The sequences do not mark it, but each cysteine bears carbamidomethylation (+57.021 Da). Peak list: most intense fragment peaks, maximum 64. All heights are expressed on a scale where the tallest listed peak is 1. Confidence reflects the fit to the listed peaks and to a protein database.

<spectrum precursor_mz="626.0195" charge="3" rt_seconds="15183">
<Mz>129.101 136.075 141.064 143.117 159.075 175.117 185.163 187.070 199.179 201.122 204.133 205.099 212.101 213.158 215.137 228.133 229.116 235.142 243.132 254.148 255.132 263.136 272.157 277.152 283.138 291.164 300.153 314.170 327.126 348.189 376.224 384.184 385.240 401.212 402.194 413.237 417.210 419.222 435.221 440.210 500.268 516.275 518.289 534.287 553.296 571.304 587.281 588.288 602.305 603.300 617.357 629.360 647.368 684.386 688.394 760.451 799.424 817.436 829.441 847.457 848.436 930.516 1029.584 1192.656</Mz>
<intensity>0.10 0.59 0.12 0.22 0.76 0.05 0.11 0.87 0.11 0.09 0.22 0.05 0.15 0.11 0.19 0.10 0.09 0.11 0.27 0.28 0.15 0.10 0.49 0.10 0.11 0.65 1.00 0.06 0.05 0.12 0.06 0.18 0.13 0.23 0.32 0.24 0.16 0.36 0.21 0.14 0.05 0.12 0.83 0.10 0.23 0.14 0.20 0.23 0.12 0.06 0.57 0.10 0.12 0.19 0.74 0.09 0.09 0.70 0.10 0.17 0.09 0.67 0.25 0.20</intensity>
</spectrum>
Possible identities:
1) DALLSALYVLEAVVQSGK: 0.99
Modifications: none
Elemental formula: C85H142N20O27
Theoretical neutral mass: 1875.0353 Da
Matched intensity: 80%
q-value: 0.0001
Measured neutral mass: 1875.037 Da
Order taken from the database: D1-A2, G17-K18
Ion assignments:
y1-18: 129.101
immonium Y: 136.075
a2: 159.075
int VL-28: 185.163
b2: 187.070
int LS: 201.122
y2: 204.133
int VL: 213.158
int LE-28: 215.137
int VQ: 228.133
int YV-28: 235.142
int LE: 243.132
int YV: 263.136
a3: 272.157
int LY: 277.152
y3: 291.164
b3: 300.153
int LEA: 314.170
int ALY: 348.189
a4: 385.240
y4-18: 401.212
y4-17: 402.194
b4: 413.237
y4: 419.222
int SALY: 435.221
b5: 500.268
y5: 518.289
b6-18: 553.296
b6: 571.304
y6: 617.357
b7: 684.386
y7: 688.394
y8-18: 799.424
y8: 817.436
b8-18: 829.441
b8: 847.457
y9: 930.516
y10: 1029.584
y11: 1192.656

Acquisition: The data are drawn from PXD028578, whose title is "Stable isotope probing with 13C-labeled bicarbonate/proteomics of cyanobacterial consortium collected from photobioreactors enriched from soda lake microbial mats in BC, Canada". Sample conditions: organism: cyanobacterial consortium (Candidatus Phormidium alkaliphilum with heterotrophic bacteria); material: cell pellet; treatment: 13C-bicarbonate (2% 13C); setting: stirred photobioreactor, 16:8 h light:dark. The proteins underwent trypsin digestion. Run on Q Exactive, fragmented with HCD.